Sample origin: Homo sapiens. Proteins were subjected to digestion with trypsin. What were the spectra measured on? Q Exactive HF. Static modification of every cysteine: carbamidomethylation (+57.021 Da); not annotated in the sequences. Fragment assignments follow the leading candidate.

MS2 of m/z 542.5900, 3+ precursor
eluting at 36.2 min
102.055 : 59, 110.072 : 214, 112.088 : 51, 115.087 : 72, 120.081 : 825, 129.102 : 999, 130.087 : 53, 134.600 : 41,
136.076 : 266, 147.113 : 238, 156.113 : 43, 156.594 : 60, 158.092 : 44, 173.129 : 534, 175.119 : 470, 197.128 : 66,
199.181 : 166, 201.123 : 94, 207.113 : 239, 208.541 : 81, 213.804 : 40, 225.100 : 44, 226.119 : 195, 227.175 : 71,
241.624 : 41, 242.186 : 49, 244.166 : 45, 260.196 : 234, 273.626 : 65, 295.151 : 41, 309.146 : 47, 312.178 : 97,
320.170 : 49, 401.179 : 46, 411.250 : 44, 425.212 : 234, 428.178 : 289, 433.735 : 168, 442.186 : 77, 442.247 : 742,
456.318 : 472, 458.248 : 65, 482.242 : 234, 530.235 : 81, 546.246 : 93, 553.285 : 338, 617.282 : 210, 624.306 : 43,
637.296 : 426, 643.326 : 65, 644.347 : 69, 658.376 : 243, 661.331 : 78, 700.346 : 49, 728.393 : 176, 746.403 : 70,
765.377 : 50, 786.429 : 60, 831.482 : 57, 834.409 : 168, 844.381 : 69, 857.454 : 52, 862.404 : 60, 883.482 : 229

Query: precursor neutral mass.
Mass (neutral) 1624.748 Da, computed as (m/z − 1.00728) × 3.

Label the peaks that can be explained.
175.119 = y1 +R, 312.178 = y2 +H, 156.594 = y2++, 546.246 = y4 +SM(+15.99), 273.626 = y4++, 617.282 = y5 +A, 309.146 = y5++, 401.179 = b3 +EDR, 661.331 = b5 +FL, 862.404 = b7 +NS, 158.092 = y1-NH3, 295.151 = y2-NH3, 442.186 = y3-NH3, 553.285 = y5-CH4SO, 530.235 = b4-H2O, 643.326 = b5-H2O, 102.055 = a1, 834.409 = a7, 110.072 = immonium H, 112.088 = immonium R-NH3, 120.081 = immonium F

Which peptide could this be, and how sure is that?
EDRFLNSFASM(+15.99)HR, probability 99%